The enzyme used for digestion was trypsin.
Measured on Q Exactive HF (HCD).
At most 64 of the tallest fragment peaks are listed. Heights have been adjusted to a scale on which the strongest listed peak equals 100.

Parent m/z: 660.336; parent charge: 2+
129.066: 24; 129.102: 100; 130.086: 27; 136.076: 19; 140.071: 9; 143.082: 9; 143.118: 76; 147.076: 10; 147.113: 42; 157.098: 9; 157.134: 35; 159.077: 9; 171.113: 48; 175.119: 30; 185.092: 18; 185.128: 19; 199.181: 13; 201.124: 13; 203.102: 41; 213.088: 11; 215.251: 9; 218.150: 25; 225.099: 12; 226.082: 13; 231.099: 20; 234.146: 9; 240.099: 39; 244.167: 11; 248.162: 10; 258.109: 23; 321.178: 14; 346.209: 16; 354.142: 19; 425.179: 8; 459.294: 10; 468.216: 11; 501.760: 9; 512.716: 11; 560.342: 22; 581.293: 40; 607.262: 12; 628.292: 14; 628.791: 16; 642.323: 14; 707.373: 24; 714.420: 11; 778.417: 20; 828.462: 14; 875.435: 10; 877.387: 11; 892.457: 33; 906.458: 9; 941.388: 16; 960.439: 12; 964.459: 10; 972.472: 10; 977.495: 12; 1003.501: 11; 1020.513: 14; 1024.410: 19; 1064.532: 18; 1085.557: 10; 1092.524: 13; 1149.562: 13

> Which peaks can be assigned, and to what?
147.113: y1 +K | 218.150: y2 +A | 346.209: y3 +Q | 459.294: y4 +L | 560.342: y5 +T | 707.373: y6 +M[Oxidation] | 778.417: y7 +A | 892.457: y8 +N | 1020.513: y9 +Q | 1149.562: y10 +E | 171.113: b2 +AV | 129.102: y1-H2O | 130.086: y1-NH3 | 201.124: y2-NH3 | 714.420: y7-CH4SO | 828.462: y8-CH4SO | 875.435: y8-NH3 | 1003.501: y9-NH3 | 501.760: y9-H2O²⁺ | 1085.557: y10-CH4SO | 143.118: a2

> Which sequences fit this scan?
AVEQNAM[Oxidation]TLQAK - near certain

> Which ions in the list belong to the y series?
y1, y2, y3, y4, y5, y6, y7, y8, y9 and y10.

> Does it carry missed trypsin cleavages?
There are none.